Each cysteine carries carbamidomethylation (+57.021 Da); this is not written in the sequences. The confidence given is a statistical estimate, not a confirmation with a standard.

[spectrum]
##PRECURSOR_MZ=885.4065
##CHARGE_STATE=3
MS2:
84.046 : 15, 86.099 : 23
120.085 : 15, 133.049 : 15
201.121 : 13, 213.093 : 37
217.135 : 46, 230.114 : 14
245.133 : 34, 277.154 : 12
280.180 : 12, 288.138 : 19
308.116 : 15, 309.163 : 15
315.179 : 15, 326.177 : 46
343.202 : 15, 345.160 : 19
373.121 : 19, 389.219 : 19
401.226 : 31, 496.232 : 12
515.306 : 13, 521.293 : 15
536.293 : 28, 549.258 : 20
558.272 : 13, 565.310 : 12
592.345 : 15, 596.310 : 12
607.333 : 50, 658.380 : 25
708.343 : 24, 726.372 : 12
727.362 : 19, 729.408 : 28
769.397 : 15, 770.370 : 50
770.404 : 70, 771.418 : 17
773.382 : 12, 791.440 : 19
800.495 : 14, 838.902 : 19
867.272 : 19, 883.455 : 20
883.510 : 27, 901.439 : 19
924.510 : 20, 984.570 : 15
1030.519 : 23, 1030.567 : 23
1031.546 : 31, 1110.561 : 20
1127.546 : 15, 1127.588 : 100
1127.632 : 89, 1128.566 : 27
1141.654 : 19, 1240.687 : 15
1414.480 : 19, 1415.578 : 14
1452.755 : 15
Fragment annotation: 389.219 = y(4) | 536.293 = y(5) | 770.370 = y(7) | 883.455 = y(8) | 1030.519 = y(9) | 1127.588 = y(10) | 1240.687 = y(11) | 1452.755 = y(13) | 288.138 = b(3) | 401.226 = b(4) | 1110.561 = y(10)-NH3 | 373.121 = int. CPD | 84.046 = immonium Q-NH3 | 86.099 = immonium L/I
What it could be:
* MGVLFCSSCCPDLPFIYAFGGQK (confidence 90%)
Precursor error: +5.2 ppm | From protein: Periodic tryptophan protein 1 homolog (PWP1, Q13610) | Protein positions: 430-452 | Observed mass: 2653.198 Da

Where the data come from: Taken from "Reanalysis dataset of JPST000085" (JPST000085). The biological source of the sample is Homo sapiens. Sample conditions: strain: 585A1 induced pluripotent stem cell line; material: cells. Proteolysis: trypsin. These spectra were measured on TripleTOF 5600.